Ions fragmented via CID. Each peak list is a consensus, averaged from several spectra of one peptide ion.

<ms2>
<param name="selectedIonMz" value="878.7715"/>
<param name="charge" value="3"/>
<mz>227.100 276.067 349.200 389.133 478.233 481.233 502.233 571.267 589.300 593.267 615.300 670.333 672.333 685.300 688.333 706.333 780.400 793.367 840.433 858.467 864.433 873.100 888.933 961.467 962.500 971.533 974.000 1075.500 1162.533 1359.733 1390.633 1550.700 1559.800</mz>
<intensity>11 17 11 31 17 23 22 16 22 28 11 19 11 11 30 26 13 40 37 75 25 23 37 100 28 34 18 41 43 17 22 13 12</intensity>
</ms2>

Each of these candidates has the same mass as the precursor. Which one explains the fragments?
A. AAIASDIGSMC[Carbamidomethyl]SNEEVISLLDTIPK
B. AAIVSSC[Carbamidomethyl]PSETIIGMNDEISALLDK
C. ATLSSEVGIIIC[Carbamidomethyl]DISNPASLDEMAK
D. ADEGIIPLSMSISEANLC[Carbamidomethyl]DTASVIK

Choice C, ATLSSEVGIIIC[Carbamidomethyl]DISNPASLDEMAK.

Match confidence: secure
Fragment annotation: {"276.067": "C[Carbamidomethyl]D internal", "349.200": "y3", "478.233": "y4", "481.233": "y9²⁺", "502.233": "IIC[Carbamidomethyl]D internal", "571.267": "b6-H2O", "589.300": "b6", "593.267": "y5", "670.333": "b7-H2O", "688.333": "b7", "706.333": "y6", "793.367": "y7", "840.433": "b9-H2O", "858.467": "b9", "864.433": "y8", "873.100": "p-NH3³⁺", "888.933": "y16²⁺", "961.467": "y9", "971.533": "b10", "974.000": "y18²⁺", "1075.500": "y10", "1162.533": "y11", "1359.733": "b13", "1390.633": "y13", "1550.700": "y14", "1559.800": "b15"}